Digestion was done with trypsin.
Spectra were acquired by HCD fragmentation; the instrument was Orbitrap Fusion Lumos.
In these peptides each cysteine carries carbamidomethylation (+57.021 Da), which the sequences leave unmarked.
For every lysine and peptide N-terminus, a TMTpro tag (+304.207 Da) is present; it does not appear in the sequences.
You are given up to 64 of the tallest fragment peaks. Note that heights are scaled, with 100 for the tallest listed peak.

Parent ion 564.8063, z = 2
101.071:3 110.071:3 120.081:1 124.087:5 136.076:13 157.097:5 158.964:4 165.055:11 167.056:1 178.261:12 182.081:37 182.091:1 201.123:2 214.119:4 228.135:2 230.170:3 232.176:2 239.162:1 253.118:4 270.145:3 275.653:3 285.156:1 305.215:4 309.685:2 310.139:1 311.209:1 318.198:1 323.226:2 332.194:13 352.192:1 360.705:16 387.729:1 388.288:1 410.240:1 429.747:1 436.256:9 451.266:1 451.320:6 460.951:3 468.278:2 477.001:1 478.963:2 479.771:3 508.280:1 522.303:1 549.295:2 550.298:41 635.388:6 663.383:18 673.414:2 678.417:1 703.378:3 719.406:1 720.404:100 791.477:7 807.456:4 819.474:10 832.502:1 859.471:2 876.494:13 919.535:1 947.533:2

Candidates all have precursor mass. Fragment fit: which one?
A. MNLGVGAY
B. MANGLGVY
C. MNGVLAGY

Best fit: A
The b and y ion matches total 10 for A, 4 for B and 6 for C.

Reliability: almost certain, 99%
Peak annotations: 136.076 Y immonium, 157.097 int GV, 182.081 y1, 214.119 int GVG, 228.135 int NL, 253.118 y2, 285.156 int NLG, 305.215 cleaved tag, 310.139 y3, 436.256 b1, 522.303 a2, 550.298 b2, 635.388 a3, 663.383 b3, 703.378 b4-NH3, 720.404 b4, 791.477 a5, 819.474 b5, 859.471 b6-NH3, 876.494 b6, 919.535 a7, 947.533 b7